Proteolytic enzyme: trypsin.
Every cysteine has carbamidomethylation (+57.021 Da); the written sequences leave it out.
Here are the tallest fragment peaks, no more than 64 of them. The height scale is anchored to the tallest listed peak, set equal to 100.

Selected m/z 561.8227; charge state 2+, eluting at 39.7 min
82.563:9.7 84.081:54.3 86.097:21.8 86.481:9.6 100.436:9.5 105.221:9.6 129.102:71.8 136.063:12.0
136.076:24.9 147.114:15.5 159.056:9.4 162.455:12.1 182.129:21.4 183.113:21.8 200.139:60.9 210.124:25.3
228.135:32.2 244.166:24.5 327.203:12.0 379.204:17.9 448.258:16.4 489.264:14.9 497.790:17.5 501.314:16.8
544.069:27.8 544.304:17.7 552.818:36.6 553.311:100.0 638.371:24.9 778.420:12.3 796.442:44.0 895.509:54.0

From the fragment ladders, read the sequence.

Converting the precursor at m/z 561.8227 (2+) to neutral mass gives 1121.631 Da.

y ions: C-terminus first, starting mass water plus a proton (19.018):
y1 147.114: +128.096 = K
y2 244.166: +97.052 = P
y4 501.314: +257.148 = a gap that may be E + K, or R + T (this step gives no order)
y5 638.371: +137.057 = H
y7 796.442: +158.071 = a gap that may be A + S, or G + T (this step gives no order)
y8 895.509: +99.067 = V
Gap between the last y ion and the whole peptide (MH+): 227.13 = a gap that may be A + R, or L/I + N, or Q + V (this step gives no order)

b ions in order from the N-terminus, measured from a proton (1.007):
b2 228.135: +227.128 = a gap that may be A + R, or L/I + N, or Q + V (this step gives no order)
b3 327.203: +99.068 = V
b? 778.420: +451.217 = residues left unassigned
Interval from the last b ion to the full peptide (MH+ less H2O): 326.21 = residues left unassigned

Across the two ladders, b 778.420 to the complement of y 501.314: 156.09 = R
Across the two ladders, b 778.420 to the complement of y 244.166: 101.06 = T

Sequence with mass gaps: <227.128>V<158.071>HRTPK.

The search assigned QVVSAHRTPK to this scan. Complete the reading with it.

- QV: calculated 227.127, observed 227.128
- SA: calculated 158.069, observed 158.071
Calculated mass 1121.631 Da; observed 1121.631 Da.

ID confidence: 99%
Peak assignments: K-NH3 immonium at 84.081; y_1-H2O at 129.102; y_1 at 147.114; a_2 at 200.139; b_2-H2O at 210.124; b_2 at 228.135; y_2 at 244.166; b_3 at 327.203; y_8++ at 448.258; y_9++ at 497.790; y_4 at 501.314; p-H2O++ at 552.818; p-NH3++ at 553.311; y_5 at 638.371; b_7 at 778.420; y_7 at 796.442; y_8 at 895.509